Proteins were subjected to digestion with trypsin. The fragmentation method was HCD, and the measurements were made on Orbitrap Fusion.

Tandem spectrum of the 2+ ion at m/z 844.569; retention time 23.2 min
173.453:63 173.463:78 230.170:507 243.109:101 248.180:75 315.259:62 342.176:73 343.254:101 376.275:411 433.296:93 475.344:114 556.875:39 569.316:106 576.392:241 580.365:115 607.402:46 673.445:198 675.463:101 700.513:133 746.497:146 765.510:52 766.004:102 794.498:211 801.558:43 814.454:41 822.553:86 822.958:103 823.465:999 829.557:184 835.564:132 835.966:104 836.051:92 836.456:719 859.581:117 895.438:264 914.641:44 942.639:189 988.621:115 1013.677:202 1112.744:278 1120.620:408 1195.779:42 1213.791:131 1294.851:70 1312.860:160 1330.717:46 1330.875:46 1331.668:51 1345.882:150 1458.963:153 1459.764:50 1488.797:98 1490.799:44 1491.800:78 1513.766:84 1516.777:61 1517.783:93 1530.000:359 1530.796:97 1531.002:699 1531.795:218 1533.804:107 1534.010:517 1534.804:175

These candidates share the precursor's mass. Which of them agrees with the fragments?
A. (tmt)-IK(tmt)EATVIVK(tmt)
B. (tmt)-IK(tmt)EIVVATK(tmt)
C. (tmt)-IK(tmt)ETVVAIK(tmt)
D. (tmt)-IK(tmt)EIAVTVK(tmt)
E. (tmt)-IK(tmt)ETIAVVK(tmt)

Choose D, (tmt)-IK(tmt)EIAVTVK(tmt). Looking at matched b and y ions, we get 12 for A, 11 for B, 9 for C, 19 for D and 12 for E.

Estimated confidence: confident
Fragment matches: 376.275 is y1; 475.344 is y2; 576.392 is y3; 675.463 is y4; 746.497 is y5; 859.581 is y6; 988.621 is y7; 1345.882 is y8; 673.445 is y8 2+; 343.254 is b1; 700.513 is b2; 829.557 is b3; 942.639 is b4; 1013.677 is b5; 1112.744 is b6; 556.875 is b6 2+; 1213.791 is b7; 607.402 is b7 2+; 1312.860 is b8; 1195.779 is b7-H2O; 1294.851 is b8-H2O; 315.259 is a1; 801.558 is a3; 914.641 is a4; 835.564 is prec-H2O 2+; 836.051 is prec-NH3 2+; 230.170 is cleaved tag